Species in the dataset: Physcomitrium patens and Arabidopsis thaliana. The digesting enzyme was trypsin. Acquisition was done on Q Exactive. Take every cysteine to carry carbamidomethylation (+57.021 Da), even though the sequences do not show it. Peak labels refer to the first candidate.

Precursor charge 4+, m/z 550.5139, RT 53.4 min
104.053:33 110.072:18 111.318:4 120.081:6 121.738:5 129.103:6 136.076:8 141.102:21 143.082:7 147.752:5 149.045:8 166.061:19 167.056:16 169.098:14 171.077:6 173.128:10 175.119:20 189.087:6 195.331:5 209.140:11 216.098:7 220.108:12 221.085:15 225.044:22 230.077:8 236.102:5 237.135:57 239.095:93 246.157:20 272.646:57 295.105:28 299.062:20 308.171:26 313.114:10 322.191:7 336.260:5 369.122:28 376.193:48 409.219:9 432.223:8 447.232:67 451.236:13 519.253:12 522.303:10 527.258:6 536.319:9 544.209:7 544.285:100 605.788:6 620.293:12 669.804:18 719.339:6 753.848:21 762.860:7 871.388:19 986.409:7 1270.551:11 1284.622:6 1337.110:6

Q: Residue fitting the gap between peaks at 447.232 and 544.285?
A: Measured gap 97.053 versus residue mass 97.053: a match to proline (P).

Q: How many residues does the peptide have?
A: Length: 22 residues.

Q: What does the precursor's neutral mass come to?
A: 2198.026 Da, from (m/z − 1.00728) × 4.

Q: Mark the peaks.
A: 175.119 y1 +R | 376.193 y4 +GSG | 447.232 y5 +A | 544.285 y6 +P | 272.646 y6(2+) | 237.135 b2 +VH | 308.171 b3 +A | 409.219 b4 +T | 522.303 b5 +L | 669.804 b13(2+) | 719.339 b14(2+) +V | 762.860 b15(2+) +S | 527.258 y6-NH3 | 753.848 b15-H2O(2+) | 209.140 a2 | 141.102 int. PA-CO | 169.098 int. PA | 216.098 int. AGS | 104.053 Imm-M | 110.072 Imm-H | 136.076 Imm-Y

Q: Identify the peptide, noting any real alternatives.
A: VHATLYN(deam)SGHGAEVSMPAGSGR
P(correct): 0.85
Also possible: none of these (prob. 0.15)

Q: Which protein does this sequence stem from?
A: Carbonic anhydrase (LOC112278061, A0A7I4FIW7, Physcomitrium patens), residues 95 to 116; number of other genes with the same peptide: 1.

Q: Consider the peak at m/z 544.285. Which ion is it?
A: The peak at m/z 544.285 is assigned to y6, which represents the last 6 residues (PAGSGR), charge 1+.